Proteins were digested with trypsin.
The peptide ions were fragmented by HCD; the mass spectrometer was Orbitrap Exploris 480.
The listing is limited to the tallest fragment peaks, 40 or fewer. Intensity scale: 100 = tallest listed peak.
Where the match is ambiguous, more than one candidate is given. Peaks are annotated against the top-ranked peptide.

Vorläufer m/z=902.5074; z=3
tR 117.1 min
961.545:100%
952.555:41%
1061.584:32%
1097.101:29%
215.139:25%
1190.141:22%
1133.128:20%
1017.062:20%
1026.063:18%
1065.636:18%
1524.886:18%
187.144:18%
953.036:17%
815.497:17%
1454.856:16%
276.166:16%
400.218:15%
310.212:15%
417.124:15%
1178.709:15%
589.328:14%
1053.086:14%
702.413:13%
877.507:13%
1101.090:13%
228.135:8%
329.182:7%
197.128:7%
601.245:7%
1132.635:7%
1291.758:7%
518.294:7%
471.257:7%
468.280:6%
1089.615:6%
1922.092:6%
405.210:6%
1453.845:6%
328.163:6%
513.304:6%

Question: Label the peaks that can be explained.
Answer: y2 at 276.166, y3 at 405.210, y4 at 518.294, y5 at 589.328, y6 at 702.413, y7 at 815.497, y8 at 952.555, y9 at 1065.636, y10 at 1178.709, y12 at 1453.845, y13 at 1524.886, y15^2 at 877.507, y17 at 1922.092, y17^2 at 961.545, y18^2 at 1026.063, y19^2 at 1061.584, y20^2 at 1097.101, y21^2 at 1132.635, b2 at 215.139, b5 at 513.304, y17-17^2 at 953.036, y18-18^2 at 1017.062, y19-17^2 at 1053.086, b2-18 at 197.128, b3-18 at 310.212, a2 at 187.144, internal LN at 228.135, internal NAAA at 328.163, internal TLN at 329.182, internal TLNA at 400.218

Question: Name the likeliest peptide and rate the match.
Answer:
  ITLNAAAEPATQAFQLLHLLALETR (prob. 0.99)

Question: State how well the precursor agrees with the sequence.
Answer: The calculated value is m/z 902.5043, and the resulting error is +3.4 ppm.

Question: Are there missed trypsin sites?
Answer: No site was missed.